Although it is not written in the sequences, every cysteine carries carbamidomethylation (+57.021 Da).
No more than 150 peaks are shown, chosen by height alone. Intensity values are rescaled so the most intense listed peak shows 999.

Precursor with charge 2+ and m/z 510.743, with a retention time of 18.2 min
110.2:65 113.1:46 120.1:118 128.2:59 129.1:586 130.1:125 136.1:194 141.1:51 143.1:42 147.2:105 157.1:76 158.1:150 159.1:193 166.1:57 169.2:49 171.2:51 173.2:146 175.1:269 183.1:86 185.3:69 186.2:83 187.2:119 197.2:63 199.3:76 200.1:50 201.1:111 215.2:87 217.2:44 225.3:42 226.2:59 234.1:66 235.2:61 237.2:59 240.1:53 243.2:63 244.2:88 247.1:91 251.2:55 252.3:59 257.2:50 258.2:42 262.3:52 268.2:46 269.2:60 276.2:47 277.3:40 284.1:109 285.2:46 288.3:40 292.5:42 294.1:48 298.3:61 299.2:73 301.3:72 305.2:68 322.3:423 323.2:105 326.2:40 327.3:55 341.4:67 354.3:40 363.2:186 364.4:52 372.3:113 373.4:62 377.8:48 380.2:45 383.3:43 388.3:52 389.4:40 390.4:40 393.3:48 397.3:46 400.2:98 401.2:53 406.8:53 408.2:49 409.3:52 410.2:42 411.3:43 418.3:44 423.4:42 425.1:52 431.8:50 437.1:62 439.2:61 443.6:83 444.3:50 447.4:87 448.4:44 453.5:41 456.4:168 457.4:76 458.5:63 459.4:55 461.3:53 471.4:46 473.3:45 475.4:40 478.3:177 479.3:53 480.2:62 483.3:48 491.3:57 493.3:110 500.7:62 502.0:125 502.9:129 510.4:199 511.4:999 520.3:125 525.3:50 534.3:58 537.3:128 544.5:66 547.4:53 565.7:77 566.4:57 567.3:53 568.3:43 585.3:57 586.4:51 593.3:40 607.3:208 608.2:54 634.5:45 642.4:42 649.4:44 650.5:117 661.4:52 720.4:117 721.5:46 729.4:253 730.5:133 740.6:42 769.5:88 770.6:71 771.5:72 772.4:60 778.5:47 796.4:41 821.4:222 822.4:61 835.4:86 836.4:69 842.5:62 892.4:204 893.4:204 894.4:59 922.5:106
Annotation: 120.1: imm F, 136.1: imm Y, 175.1: y1, 322.3: y2, 502.0: precursor-H2O++, 729.4: y5, 730.5: y5 isotope, 892.4: y6
Peptide call: KYYEDFR (confidence 0.99)
PTMs: none
Chemical formula: C48H65N11O14
Calculated mass: 1019.4712 Da
Backbone bonds with an ion: 4 of 6
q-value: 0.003
Measured neutral mass: 1019.471 Da

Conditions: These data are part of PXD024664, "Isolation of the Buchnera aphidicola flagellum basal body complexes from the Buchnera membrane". The sample analysed here came from Buchnera aphidicola str. APS (Acyrthosiphon pisum). Sample details: strain: APS (symbiont of Acyrthosiphon pisum); material: Buchnera cells isolated from pea aphids; host: Acyrthosiphon pisum line LSR1, 4th instar. Protease for the digest: trypsin. The instrument used was Orbitrap Fusion. Fragment masses are of low resolution, good to about 0.5 m/z.